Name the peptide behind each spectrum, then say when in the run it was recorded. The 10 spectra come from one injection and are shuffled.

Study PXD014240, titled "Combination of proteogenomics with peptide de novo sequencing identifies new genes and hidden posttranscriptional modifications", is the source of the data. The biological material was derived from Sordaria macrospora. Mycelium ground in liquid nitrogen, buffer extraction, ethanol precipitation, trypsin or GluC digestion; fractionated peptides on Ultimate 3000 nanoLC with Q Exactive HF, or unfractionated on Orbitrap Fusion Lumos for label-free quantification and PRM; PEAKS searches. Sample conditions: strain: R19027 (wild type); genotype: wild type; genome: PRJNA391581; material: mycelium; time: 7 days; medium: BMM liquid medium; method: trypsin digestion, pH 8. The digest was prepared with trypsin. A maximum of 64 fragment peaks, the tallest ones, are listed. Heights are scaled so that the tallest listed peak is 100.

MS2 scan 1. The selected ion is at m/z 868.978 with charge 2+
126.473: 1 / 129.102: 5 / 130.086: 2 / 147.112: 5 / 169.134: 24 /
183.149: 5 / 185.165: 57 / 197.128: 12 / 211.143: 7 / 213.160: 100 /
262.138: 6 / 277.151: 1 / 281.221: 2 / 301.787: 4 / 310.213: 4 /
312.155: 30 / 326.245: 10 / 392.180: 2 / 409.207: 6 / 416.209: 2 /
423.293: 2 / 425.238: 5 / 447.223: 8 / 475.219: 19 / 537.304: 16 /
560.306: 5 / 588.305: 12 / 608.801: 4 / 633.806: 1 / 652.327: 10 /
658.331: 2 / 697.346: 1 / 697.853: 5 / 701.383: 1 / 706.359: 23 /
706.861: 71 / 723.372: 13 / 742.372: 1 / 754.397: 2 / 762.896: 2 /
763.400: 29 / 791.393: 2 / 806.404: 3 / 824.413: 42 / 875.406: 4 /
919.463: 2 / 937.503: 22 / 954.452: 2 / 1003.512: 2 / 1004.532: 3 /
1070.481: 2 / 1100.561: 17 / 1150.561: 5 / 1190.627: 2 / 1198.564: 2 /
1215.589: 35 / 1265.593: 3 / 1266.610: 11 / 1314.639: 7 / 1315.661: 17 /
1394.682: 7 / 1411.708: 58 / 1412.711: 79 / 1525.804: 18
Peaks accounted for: 147.112 y1; 262.138 y2; 409.207 y3; 537.304 y4; 652.327 y5; 723.372 y6; 824.413 y7; 937.503 y8; 1100.561 y9; 1215.589 y10; 1314.639 y11; 1411.708 y12; 706.359 y12^2; 762.896 y13^2; 213.160 b2; 326.245 b3; 423.293 b4; 129.102 y1-18; 130.086 y1-17; 392.180 y3-17; 806.404 y7-18; 1198.564 y10-17; 1394.682 y12-17; 697.346 y12-18^2; 697.853 y12-17^2; 754.397 y13-17^2; 185.165 a2; 169.134 int PV-28; 183.149 int LP-28; 197.128 int PV; 211.143 int LP; 310.213 int VLP; 312.155 int PVD; 425.238 int LPVD; 475.219 int PVDY; 588.305 int PVDYI; 1412.711 y12 isotope
Peptide call: IVLPVDYITADKFDK
Match confidence: 99%
RT (min): 69.2

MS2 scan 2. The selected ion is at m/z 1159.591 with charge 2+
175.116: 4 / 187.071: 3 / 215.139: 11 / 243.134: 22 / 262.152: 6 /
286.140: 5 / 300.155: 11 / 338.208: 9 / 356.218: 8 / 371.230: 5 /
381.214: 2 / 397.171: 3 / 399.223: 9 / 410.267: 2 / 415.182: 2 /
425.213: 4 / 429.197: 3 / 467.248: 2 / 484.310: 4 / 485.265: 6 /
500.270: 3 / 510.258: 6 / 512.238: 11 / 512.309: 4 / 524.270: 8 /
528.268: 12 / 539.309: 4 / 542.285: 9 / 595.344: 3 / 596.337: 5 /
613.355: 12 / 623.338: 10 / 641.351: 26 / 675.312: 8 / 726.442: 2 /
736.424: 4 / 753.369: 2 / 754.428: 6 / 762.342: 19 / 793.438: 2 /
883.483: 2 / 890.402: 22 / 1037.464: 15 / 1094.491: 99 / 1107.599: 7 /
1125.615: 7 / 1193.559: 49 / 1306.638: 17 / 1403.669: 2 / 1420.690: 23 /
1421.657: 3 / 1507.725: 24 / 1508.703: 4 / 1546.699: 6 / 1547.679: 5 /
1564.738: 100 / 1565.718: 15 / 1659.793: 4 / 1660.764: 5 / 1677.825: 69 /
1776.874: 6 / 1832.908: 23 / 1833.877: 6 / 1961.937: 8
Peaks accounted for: 175.116 y1; 262.152 y2; 425.213 y3; 512.238 y4; 675.312 y5; 762.342 y6; 890.402 y7; 1037.464 y8; 1094.491 y9; 1193.559 y10; 1306.638 y11; 1420.690 y12; 1507.725 y13; 1564.738 y14; 1677.825 y15; 1776.874 y16; 1833.877 y17; 243.134 b2; 356.218 b3; 485.265 b4; 542.285 b5; 641.351 b6; 754.428 b7; 1125.615 b11; 1403.669 y12-17; 1546.699 y14-18; 1659.793 y15-18; 1660.764 y15-17; 338.208 b3-18; 467.248 b4-18; 524.270 b5-18; 623.338 b6-18; 736.424 b7-18; 793.438 b8-18; 1107.599 b11-18; 215.139 a2; 613.355 a6; 726.442 a7; 187.071 int EG; 286.140 int EGV; 300.155 int LEG; 399.223 int LEGV
Peptide call: EILEGVLGSNLVGFQSYSYSR
Match confidence: 99%
RT (min): 88.2

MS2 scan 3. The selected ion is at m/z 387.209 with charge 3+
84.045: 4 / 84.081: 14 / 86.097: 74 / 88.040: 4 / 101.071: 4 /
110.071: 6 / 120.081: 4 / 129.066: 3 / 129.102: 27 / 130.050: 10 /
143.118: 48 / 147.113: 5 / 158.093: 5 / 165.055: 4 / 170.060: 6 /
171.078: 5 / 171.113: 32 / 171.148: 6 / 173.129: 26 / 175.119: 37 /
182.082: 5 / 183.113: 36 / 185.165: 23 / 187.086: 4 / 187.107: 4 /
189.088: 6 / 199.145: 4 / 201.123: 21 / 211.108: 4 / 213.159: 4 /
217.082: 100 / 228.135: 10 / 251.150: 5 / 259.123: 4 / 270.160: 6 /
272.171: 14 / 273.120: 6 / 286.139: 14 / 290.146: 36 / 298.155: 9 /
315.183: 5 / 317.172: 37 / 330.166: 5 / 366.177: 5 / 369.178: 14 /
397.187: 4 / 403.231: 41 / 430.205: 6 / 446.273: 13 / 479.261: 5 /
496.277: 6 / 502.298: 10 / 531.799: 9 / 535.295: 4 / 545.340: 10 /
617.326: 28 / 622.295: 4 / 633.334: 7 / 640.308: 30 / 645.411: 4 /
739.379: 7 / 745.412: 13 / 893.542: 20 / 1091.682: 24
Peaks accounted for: 175.119 y1; 290.146 y2; 403.231 y3; 502.298 y4; 617.326 y5; 158.093 y1-17; 273.120 y2-17; 211.108 b2-18; 397.187 b3-18; 640.308 b5-18; 739.379 b6-18; 201.123 a2; 430.205 int WKD; 84.045 imm E-18; 84.081 imm K-17; 86.097 imm L/I; 88.040 imm D
Peptide call: EVWKDVIDR
Match confidence: 99%
RT (min): 36.3

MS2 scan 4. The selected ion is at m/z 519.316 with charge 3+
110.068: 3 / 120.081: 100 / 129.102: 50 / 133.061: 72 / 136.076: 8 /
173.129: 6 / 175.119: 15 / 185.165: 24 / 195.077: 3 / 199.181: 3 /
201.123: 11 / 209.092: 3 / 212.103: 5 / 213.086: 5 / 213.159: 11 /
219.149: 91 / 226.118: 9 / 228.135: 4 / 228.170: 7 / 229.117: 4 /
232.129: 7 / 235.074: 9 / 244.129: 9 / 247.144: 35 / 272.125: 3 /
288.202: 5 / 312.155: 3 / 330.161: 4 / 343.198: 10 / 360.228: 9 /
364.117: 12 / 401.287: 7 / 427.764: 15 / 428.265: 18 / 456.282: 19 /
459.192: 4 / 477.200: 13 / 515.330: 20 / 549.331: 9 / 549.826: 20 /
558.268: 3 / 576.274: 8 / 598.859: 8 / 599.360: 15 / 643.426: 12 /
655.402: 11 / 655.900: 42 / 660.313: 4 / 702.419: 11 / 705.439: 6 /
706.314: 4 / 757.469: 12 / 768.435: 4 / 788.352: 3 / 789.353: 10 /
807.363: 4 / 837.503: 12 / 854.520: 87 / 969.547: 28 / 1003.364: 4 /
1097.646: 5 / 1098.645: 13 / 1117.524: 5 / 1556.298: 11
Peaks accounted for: 175.119 y1; 288.202 y2; 401.287 y3; 515.330 y4; 643.426 y5; 757.469 y6; 854.520 y7; 427.764 y7^2; 969.547 y8; 1097.646 y9; 598.859 y10^2; 655.402 y11^2; 247.144 b2; 360.228 b3; 702.419 b6; 343.198 b6-17^2; 219.149 a2; 185.165 int VL-28; 212.103 int PN; 213.086 int DP; 213.159 int VL; 228.135 int NI; 228.170 int VK; 244.129 int KD; 456.282 int LVKD; 120.081 imm F
Peptide call: FVLVKDPNKNILR
Match confidence: 99%
RT (min): 36.0

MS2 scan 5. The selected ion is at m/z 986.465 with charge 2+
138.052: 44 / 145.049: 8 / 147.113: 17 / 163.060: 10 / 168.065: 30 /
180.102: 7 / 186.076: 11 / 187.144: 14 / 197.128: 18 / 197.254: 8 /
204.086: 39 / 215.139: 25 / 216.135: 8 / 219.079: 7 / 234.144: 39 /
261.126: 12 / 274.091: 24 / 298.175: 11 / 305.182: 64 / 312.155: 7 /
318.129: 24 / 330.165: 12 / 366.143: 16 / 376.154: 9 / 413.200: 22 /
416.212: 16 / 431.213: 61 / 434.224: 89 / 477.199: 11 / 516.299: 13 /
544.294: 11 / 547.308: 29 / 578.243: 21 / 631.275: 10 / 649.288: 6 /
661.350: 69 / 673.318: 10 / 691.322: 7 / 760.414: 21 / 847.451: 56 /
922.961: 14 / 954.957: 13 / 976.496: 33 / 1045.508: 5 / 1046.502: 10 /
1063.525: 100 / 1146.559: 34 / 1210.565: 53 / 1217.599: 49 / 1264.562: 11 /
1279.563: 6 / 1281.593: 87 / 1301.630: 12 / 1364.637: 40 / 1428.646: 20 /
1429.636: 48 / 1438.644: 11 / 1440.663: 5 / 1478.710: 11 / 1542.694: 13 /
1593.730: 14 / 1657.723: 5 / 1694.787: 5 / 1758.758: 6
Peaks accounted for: 147.113 y1; 234.144 y2; 305.182 y3; 434.224 y4; 547.308 y5; 661.350 y6; 760.414 y7; 847.451 y8; 976.496 y9; 1063.525 y10; 1210.565 y11; 1281.593 y12; 1428.646 y13; 215.139 b2; 431.213 b4; 544.294 b5; 216.135 y2-18; 416.212 y4-18; 1045.508 y10-18; 1046.502 y10-17; 1146.559 y11-64; 1217.599 y12-64; 1264.562 y12-17; 1364.637 y13-64; 197.128 b2-18; 298.175 b3-18; 413.200 b4-18; 673.318 b6-18; 187.144 a2; 516.299 a5; 219.079 int M(+15.99)A; 261.126 int LM(+15.99); 312.155 int TDL-18; 318.129 int TTD; 330.165 int TDL; 376.154 int DLM(+15.99); 477.199 int TDLM(+15.99)
Peptide call: ITTDLM(+15.99)AM(+15.99)SESVNIEASK
Match confidence: 99%
RT (min): 45.1

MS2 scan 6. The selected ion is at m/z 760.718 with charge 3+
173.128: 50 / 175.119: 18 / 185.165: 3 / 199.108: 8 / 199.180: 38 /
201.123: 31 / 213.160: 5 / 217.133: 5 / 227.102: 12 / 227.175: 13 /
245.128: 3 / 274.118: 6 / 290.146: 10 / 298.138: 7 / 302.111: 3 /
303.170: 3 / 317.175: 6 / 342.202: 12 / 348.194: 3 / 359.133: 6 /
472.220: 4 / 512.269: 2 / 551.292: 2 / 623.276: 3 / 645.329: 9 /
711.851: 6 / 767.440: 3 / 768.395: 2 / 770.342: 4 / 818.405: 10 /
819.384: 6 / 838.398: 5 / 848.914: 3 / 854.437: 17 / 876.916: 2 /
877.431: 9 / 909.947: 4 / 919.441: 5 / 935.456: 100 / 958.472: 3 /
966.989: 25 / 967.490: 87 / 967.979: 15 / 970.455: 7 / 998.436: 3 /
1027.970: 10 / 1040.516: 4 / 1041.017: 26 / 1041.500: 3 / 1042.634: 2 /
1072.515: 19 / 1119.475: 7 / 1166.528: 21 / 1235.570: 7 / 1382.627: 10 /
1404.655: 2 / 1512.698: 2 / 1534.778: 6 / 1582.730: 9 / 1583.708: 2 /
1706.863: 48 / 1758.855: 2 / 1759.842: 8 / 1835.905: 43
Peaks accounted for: 175.119 y1; 290.146 y2; 623.276 y5; 770.342 y6; 998.436 y8; 1166.528 y10; 1534.778 y13; 1706.863 y15; 1835.905 y16; 966.989 y17^2; 1040.516 y18^2; 201.123 b2; 348.194 b3; 645.329 b6; 909.947 y16-17^2; 958.472 y17-17^2; 173.128 a2; 298.138 int PEA; 512.269 int PEATI
Peptide call: SIFPEATIVRPAPMFGFEDR
Match confidence: 99%
Probably co-isolated: LIDWGLAEFYHPGTEYNVR (3+), giving 227.175 b2; 342.202 b3; 551.292 y4; 838.398 y7; 935.456 y8; 1072.515 y9; 1235.570 y10; 1582.730 y13
RT (min): 80.4

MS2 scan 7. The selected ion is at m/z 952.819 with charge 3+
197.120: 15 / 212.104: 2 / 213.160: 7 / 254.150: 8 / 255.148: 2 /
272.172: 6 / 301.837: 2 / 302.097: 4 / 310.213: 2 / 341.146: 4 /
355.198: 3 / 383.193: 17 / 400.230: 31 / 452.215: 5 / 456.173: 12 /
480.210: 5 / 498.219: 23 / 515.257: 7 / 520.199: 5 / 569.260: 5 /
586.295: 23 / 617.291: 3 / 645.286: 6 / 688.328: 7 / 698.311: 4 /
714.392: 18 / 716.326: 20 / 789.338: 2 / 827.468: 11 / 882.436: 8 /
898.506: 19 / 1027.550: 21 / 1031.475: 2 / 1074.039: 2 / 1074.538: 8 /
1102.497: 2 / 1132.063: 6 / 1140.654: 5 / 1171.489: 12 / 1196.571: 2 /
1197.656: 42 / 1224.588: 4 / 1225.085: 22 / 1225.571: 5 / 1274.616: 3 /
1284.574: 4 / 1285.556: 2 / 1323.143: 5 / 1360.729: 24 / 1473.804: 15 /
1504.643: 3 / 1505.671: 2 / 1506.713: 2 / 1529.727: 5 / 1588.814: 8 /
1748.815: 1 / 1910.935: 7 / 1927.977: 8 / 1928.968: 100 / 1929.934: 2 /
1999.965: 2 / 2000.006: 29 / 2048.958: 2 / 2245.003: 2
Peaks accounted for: 272.172 y2; 400.230 y4; 515.257 y5; 586.295 y6; 714.392 y7; 827.468 y8; 898.506 y9; 1027.550 y10; 1197.656 y12; 1360.729 y13; 1473.804 y14; 1588.814 y15; 1928.968 y18; 2000.006 y19; 1074.039 y20^2; 1224.588 y23^2; 213.160 b2; 310.213 b3; 255.148 y2-17; 569.260 y6-17; 1910.935 y18-18; 212.104 int PN; 254.150 int PVG; 302.097 int GED; 341.146 int PNE; 383.193 int PVGE; 456.173 int PNED; 498.219 int PVGED; 645.286 int PVGEDF
Peptide call: LVPVGEDFAPNEDLYGLEALKADGAPR
Match confidence: 99%
RT (min): 79.5

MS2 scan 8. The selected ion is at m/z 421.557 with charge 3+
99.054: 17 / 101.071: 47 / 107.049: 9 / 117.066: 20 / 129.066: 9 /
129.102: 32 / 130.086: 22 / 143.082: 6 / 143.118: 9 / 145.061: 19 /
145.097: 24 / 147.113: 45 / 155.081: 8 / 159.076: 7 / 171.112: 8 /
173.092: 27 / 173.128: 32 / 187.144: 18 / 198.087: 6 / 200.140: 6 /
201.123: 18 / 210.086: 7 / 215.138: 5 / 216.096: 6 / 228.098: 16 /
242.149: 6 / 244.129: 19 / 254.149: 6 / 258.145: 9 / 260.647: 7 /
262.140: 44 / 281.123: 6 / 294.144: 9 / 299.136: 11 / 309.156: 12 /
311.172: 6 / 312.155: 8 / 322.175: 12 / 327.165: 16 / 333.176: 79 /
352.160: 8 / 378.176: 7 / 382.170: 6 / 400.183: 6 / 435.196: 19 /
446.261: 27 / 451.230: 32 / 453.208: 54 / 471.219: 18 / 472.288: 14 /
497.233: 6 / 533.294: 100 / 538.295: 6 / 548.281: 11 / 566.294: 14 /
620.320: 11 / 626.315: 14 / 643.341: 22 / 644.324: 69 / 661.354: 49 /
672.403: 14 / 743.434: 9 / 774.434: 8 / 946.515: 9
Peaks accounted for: 147.113 y1; 262.140 y2; 333.176 y3; 446.261 y4; 533.294 y5; 661.354 y6; 774.434 y7; 946.515 y9; 145.061 b2; 129.102 y1-18; 130.086 y1-17; 244.129 y2-18; 258.145 y5-18^2; 643.341 y6-18; 644.324 y6-17; 322.175 y6-18^2; 228.098 b3-18; 299.136 b4-18; 471.219 b6-18; 117.066 a2; 143.082 int AA; 145.097 int TA-28; 155.081 int TA-18; 173.092 int TA; 173.128 int SI-28; 187.144 int TI-28; 198.087 int QS-18; 201.123 int SI; 215.138 int TI; 216.096 int QS; 242.149 int IQ; 101.071 imm Q
Peptide call: GSTAATIQSIADK
Match confidence: 99%
RT (min): 31.3

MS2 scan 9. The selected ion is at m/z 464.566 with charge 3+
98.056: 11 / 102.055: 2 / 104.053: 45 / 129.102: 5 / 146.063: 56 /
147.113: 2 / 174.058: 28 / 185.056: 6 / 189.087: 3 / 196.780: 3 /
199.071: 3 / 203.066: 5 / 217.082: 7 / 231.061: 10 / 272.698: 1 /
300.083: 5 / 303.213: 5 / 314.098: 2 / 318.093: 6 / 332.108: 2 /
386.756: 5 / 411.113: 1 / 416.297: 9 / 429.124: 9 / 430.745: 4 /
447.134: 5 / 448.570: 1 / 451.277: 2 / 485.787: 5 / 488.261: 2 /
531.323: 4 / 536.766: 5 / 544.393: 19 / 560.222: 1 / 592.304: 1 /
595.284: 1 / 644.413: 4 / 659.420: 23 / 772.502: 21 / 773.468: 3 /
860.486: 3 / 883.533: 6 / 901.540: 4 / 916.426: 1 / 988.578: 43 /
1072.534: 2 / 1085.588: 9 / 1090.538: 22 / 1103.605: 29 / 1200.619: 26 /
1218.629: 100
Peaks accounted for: 147.113 y1; 303.213 y2; 416.297 y3; 544.393 y4; 272.698 y4^2; 659.420 y5; 772.502 y6; 386.756 y6^2; 901.540 y7; 451.277 y7^2; 988.578 y8; 1103.605 y9; 1218.629 y10; 174.058 b1; 129.102 y1-18; 883.533 y7-18; 485.787 y8-18^2; 1085.588 y9-18; 1200.619 y10-18; 146.063 a1; 185.056 int DS-18; 189.087 int SE-28; 199.071 int SE-18; 203.066 int DS; 217.082 int SE; 231.061 int DD; 300.083 int DDS-18; 314.098 int DSE-18; 318.093 int DDS; 332.108 int DSE; 447.134 int DDSE; 102.055 imm E; 104.053 imm M
Peptide call: (+42.01)-MDDSELDKIRK
Match confidence: 99%
RT (min): 34.9

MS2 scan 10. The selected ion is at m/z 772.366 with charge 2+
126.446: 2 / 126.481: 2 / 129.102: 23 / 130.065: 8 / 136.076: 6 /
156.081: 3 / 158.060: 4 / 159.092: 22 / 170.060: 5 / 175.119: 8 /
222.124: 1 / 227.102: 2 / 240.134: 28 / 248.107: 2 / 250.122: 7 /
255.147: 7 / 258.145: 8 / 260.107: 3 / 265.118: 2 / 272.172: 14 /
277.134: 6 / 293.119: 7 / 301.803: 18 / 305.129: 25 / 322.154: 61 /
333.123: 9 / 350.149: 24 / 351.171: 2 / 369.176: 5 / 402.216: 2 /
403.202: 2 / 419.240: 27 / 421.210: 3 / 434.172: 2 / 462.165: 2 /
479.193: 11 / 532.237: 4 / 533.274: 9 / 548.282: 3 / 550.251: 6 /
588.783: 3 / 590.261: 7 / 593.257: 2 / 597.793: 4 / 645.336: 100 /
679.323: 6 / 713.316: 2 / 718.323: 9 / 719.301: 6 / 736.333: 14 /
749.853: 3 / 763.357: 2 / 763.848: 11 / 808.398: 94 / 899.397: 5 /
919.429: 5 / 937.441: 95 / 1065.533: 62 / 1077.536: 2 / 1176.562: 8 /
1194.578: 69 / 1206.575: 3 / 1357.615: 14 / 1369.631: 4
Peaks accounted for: 175.119 y1; 272.172 y2; 419.240 y3; 548.282 y4; 645.336 y5; 808.398 y6; 937.441 y7; 1065.533 y8; 533.274 y8^2; 1194.578 y9; 597.793 y9^2; 679.323 y10^2; 350.149 b2; 479.193 b3; 736.333 b5; 899.397 b6; 255.147 y2-17; 402.216 y3-17; 919.429 y7-18; 1176.562 y9-18; 588.783 y9-18^2; 590.261 b4-17; 718.323 b5-18; 719.301 b5-17; 322.154 a2; 763.357 parent-18^2; 763.848 parent-17^2; 227.102 int PE; 240.134 int EK-18; 258.145 int EK; 421.210 int YEK; 550.251 int YEKE; 136.076 imm Y; 159.092 imm W
Peptide call: WYEKEYPEFPR
Match confidence: 99%
RT (min): 41.7